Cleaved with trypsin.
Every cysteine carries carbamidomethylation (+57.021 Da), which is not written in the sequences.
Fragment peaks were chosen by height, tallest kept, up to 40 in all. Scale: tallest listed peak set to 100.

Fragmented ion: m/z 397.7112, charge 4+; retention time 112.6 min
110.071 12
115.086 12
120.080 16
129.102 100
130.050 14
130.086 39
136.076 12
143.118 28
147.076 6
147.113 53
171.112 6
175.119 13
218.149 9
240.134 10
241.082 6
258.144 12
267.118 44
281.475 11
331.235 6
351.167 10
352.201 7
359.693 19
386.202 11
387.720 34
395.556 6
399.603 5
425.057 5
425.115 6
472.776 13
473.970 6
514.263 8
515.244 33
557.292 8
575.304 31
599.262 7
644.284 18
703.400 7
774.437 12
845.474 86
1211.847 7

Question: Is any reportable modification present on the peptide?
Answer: None.

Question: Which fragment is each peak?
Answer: {"129.102": "y1-H2O+", "130.086": "y1-NH3+", "143.118": "internal VA-CO", "147.113": "y1+", "171.112": "internal VA", "240.134": "b2-H2O+", "258.144": "b2+", "331.235": "y3+", "352.201": "y6++", "386.202": "b3+", "387.720": "y7++", "472.776": "y9++", "515.244": "b4+", "557.292": "y5-H2O+", "575.304": "y5+", "644.284": "b5+", "703.400": "y6+", "774.437": "y7+", "845.474": "y8+"}

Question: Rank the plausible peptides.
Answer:
1) KEQEEVAAKEDALK (0.99)

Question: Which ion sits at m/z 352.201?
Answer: m/z 352.201 is due to y6++, that is, the last 6 residues (KEDALK), charge 2+.

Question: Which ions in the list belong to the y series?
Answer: y1, y3, y5, y6, y7, y8 and y9.

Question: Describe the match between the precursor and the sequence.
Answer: The calculated m/z is 397.7111, so the error is +0.3 ppm.